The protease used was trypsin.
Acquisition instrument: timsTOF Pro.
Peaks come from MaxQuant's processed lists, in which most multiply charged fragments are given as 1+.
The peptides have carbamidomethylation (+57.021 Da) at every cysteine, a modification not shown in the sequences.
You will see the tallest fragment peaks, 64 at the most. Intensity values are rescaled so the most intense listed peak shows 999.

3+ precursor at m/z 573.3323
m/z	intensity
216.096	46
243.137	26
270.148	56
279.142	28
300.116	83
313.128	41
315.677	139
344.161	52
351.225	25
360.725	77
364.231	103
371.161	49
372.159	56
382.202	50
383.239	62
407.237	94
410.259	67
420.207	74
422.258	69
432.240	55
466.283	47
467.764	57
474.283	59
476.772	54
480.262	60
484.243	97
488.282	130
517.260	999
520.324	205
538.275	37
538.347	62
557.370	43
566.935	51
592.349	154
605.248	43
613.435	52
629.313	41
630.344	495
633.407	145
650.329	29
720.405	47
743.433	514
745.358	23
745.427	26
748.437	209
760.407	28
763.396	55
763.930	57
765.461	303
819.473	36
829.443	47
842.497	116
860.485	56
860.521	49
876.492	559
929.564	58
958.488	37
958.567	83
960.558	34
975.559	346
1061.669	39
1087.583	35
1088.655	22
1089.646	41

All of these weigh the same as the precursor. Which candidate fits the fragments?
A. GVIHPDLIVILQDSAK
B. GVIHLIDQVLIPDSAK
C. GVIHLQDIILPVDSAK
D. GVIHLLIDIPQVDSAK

B, GVIHLIDQVLIPDSAK.

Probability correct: 99%
Ions assigned: 300.116 -> internal PDS; 315.677 -> y6^2+; 364.231 -> internal IHL; 407.237 -> b4; 420.207 -> y4; 476.772 -> y9-H2O^2+; 488.282 -> b9^2+; 517.260 -> y5; 520.324 -> b5; 630.344 -> y6; 633.407 -> b6; 743.433 -> y7; 748.437 -> b7; 842.497 -> y8; 876.492 -> b8; 975.559 -> b9; 1088.655 -> b10